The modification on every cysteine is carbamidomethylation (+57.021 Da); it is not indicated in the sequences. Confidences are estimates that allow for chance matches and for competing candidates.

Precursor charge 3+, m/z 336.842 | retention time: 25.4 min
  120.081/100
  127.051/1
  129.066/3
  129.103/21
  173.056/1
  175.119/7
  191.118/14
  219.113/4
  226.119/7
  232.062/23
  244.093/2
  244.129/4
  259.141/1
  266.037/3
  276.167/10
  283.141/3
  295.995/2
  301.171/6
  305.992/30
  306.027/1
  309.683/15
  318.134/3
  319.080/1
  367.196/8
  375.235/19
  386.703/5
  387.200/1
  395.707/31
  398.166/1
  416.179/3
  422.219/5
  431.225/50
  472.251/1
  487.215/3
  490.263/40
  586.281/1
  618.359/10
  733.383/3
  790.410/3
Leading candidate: FAGDKDVTR - 0.99
Formula: C43H69N13O15
Calculated monoisotopic mass: 1007.5036 Da
Share of listed intensity explained: 77%
Source protein: Cerebellin-4 (CBLN4, Q9NTU7)
Protein's organism: Homo sapiens
Order not fixed by the main ion series: none
Peak assignments:
imm(F) 120.081
y8²⁺ 431.225
y4 490.263
y7²⁺ 395.707
y3 375.235
y5²⁺ 309.683
a2 191.118
y2 276.167
y5 618.359
y6²⁺ 367.196
y1 175.119
y5-NH3²⁺ 301.171
y8-H2O²⁺ 422.219
y7-H2O²⁺ 386.703
int. DK 244.129
b2 219.113
y6 733.383
int. GDKD 416.179
y7 790.410
int. AG 129.066
int. AGD 244.093
y2-NH3 259.141
int. GD 173.056
y4-H2O 472.251

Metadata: The sample derives from Homo sapiens. Fragmentation: HCD.